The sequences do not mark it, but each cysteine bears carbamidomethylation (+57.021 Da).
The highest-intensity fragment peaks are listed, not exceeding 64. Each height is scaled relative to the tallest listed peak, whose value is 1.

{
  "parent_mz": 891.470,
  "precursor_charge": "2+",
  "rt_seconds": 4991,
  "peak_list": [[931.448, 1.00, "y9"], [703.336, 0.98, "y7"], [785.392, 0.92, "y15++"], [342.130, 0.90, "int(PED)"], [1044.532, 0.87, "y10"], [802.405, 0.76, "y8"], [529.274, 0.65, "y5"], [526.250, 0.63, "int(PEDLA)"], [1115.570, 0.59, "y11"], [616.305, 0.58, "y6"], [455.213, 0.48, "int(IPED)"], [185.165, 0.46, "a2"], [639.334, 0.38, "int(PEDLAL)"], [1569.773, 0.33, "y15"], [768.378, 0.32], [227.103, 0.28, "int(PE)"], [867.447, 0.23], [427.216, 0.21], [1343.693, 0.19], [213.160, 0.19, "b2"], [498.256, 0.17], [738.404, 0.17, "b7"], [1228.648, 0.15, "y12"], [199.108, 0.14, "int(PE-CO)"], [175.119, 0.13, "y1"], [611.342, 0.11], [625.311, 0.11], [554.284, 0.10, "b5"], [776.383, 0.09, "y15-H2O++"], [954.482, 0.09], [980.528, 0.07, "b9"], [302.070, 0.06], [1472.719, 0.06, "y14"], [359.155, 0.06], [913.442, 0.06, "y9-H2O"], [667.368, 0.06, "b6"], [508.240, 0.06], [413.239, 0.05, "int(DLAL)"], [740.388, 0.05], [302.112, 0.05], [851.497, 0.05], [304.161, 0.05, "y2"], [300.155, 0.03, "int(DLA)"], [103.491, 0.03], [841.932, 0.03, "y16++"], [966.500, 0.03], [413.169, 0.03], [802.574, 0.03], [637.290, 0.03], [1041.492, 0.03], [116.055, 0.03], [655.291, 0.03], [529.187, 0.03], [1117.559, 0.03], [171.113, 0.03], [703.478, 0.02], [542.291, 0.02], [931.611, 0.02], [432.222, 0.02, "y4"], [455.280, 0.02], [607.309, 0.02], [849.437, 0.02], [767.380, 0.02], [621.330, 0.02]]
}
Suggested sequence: VIPEDLALEVSSPGAER (0.99)
Modified residues: none
Formula: C77H128N20O28
Explained intensity: 83%
Bond coverage: 14 of 16
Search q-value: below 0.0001
Neutral mass: 1780.925 Da

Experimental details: The sample is from Arabidopsis thaliana. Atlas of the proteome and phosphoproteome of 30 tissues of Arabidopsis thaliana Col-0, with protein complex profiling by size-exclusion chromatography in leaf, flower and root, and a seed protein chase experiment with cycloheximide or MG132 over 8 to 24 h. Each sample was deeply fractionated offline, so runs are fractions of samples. Digestion enzyme: trypsin. Fragment spectra were generated by HCD and measured on Q Exactive HF.